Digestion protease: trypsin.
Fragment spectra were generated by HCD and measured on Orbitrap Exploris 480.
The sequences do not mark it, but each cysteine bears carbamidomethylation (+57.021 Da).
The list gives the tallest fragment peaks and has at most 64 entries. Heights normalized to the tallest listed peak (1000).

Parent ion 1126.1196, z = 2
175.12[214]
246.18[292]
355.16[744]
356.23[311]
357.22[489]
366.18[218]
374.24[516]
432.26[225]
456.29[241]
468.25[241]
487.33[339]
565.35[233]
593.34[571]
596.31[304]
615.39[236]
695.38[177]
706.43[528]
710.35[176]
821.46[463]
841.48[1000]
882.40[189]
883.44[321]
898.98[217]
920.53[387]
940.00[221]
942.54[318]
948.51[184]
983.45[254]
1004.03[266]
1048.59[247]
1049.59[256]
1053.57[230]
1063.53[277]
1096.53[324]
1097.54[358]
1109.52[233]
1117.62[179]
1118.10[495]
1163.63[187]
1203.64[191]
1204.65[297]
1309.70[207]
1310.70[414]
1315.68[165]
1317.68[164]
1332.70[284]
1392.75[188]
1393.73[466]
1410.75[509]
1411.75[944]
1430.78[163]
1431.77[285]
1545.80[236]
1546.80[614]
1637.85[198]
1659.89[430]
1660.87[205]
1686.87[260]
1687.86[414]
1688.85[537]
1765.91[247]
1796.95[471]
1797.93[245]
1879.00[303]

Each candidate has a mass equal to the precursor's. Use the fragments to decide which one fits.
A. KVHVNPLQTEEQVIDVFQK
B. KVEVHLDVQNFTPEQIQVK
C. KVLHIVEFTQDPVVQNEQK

B.

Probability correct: 0.99
Ions assigned:
y2+ 246.18
int. PEQ 355.16
y3-H2O+ 356.23
b3+ 357.22
int. EVH 366.18
y3+ 374.24
b4+ 456.29
int. PEQI 468.25
y4+ 487.33
a5+ 565.35
b5+ 593.34
int. PEQIQ 596.31
y5+ 615.39
int. PEQIQV 695.38
b6+ 706.43
b7+ 821.46
y7+ 841.48
b8+ 920.53
y8+ 942.54
y17-NH3++ 1004.03
b9+ 1048.59
b9+ 13C 1049.59
y10+ 1203.64
b11+ 1309.70
b12-NH3+ 1393.73
b12+ 1410.75
y12+ 1430.78
y13+ 1545.80